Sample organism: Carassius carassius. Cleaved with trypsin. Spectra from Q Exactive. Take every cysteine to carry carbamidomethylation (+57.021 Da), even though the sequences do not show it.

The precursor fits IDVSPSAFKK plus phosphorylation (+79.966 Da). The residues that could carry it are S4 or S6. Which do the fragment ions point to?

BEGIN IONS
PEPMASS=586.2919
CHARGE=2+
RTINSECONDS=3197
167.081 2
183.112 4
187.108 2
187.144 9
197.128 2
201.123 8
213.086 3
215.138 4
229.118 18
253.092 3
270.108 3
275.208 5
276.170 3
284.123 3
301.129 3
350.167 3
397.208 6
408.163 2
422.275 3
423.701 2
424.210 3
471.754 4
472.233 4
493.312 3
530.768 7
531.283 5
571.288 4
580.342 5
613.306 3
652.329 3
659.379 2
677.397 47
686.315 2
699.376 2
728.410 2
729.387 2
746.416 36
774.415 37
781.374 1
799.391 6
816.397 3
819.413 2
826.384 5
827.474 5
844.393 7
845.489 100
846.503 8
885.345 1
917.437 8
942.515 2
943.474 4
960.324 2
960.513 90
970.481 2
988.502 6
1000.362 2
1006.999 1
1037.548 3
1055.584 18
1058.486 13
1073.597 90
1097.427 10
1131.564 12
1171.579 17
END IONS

Compatible with y5 at 580.342 and y6 at 677.397: S4. Not compatible: S6. The modified site is S4, giving IDVS[+79.9663]PSAFKK.

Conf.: confident
Matched peaks: 275.21 is y2, 422.28 is y3, 493.31 is y4, 580.34 is y5, 677.40 is y6, 844.39 is y7, 943.47 is y8, 472.23 is y8(2+), 1058.49 is y9, 229.12 is b2, 659.38 is y6-H2O, 746.42 is y7-H3PO4, 826.38 is y7-H2O, 845.49 is y8-H3PO4, 960.51 is y9-H3PO4, 397.21 is b4-H3PO4, 652.33 is b7-H3PO4, 799.39 is b8-H3PO4, 201.12 is a2, 1171.58 is parent, 276.17 is FK internal